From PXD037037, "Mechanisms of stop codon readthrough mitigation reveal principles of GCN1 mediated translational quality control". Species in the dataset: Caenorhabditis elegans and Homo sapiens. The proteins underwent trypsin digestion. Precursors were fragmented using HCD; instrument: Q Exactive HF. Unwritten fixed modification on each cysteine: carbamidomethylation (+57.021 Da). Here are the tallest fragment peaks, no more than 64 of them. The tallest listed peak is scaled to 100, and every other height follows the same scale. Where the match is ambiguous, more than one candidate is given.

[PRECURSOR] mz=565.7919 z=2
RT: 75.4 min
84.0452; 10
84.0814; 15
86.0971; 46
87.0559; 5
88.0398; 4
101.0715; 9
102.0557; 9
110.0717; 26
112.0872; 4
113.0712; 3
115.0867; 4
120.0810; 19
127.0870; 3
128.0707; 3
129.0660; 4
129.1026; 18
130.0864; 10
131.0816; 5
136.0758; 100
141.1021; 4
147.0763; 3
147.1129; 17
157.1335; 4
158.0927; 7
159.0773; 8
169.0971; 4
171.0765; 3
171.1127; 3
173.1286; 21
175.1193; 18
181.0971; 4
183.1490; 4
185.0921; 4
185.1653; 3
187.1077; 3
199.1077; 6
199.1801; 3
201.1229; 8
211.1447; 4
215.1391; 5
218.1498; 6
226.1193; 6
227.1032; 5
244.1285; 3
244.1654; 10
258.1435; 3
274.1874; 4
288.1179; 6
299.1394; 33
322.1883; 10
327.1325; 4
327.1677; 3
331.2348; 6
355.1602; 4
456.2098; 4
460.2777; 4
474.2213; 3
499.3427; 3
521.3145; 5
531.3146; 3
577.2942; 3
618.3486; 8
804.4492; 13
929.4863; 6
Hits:
* YYSVSAELAK 0.99
PTMs: none
Molecular formula: C52H79N11O17
Calculated monoisotopic mass: 1129.5655 Da
Mass error: +3.3 ppm
Bonds covered: 7 of 9
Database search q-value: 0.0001
Source protein: Matrin-type domain-containing protein (prp-9, Q22469)
Position in protein: 50-59
Order not fixed by the main ion series: S3-V4
Assignments: 136.08 [immonium Y], 86.10 [immonium L/I], 299.14 [a2], 129.10 [y1-H2O], 147.11 [y1], 84.08 [immonium K-NH3], 804.45 [y8], 130.09 [y1-NH3], 84.05 [immonium E-H2O], 102.06 [immonium E], 201.12 [y2-NH3], 618.35 [y6], 159.08 [internal-SA], 218.15 [y2], 288.12 [internal-SAE], 331.23 [y3], 131.08 [internal-SA-CO], 327.13 [b2], 460.28 [y4], 169.10 [internal-SV-H2O], 187.11 [internal-SV], 531.31 [y5], 258.14 [internal-VSA]